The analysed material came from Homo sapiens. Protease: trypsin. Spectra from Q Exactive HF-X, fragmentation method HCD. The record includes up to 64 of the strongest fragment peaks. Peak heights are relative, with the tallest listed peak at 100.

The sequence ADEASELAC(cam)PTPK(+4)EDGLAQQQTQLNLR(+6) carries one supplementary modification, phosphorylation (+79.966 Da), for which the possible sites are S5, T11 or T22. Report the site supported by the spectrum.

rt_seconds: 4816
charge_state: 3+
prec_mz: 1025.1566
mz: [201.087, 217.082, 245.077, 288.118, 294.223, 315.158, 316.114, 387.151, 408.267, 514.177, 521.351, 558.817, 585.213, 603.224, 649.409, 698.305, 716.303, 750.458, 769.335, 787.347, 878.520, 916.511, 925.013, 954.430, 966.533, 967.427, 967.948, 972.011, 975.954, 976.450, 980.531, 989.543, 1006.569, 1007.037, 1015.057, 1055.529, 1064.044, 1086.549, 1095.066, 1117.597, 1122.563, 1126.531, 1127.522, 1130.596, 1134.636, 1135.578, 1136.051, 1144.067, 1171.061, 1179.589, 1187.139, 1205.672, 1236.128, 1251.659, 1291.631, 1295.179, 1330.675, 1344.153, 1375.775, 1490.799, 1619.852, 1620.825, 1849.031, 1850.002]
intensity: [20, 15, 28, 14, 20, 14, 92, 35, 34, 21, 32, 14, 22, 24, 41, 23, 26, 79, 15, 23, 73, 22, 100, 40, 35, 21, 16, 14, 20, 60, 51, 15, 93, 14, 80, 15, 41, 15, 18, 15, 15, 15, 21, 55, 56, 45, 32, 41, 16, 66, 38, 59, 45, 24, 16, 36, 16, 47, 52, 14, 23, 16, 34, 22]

ADEASELAC(cam)PT(ph)PK(+4)EDGLAQQQTQLNLR(+6), with T11 as the site. y19++ at 1144.067, y20++ at 1179.589 and y21++ at 1236.128 can be matched with the modification on T11, but not with it on S5. Supporting ion data: y6 at 750.458, y16++ at 925.013 and y8 at 1006.569. Fit: T11, not T22.

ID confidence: 0.99
Explained peaks: 201.087 -> int. EA | 217.082 -> int. SE | 245.077 -> int. DE | 288.118 -> a3 | 294.223 -> y2 | 316.114 -> b3 | 387.151 -> b4 | 408.267 -> y3 | 521.351 -> y4 | 558.817 -> y9-H2O++ | 585.213 -> b6-H2O | 603.224 -> b6 | 649.409 -> y5 | 698.305 -> b7-H2O | 716.303 -> b7 | 750.458 -> y6 | 769.335 -> b8-H2O | 787.347 -> b8 | 878.520 -> y7 | 916.511 -> y16-NH3++ | 925.013 -> y16++ | 966.533 -> y17-H3PO4++ | 989.543 -> y8-NH3 | 1006.569 -> y8 | 1015.057 -> y18-H3PO4++ | 1055.529 -> y18-NH3++ | 1064.044 -> y18++ | 1095.066 -> y19-H3PO4++ | 1117.597 -> y9-NH3 | 1130.596 -> y20-H3PO4++ | 1134.636 -> y9 | 1144.067 -> y19++ | 1171.061 -> y20-NH3++ | 1179.589 -> y20++ | 1187.139 -> y21-H3PO4++ | 1205.672 -> y10 | 1236.128 -> y21++ | 1251.659 -> y22-H3PO4++ | 1291.631 -> y22-H2O++ | 1295.179 -> y23-H3PO4++ | 1330.675 -> y24-H3PO4++ | 1344.153 -> y23++ | 1375.775 -> y12 | 1490.799 -> y13 | 1619.852 -> y14 | 1849.031 -> y16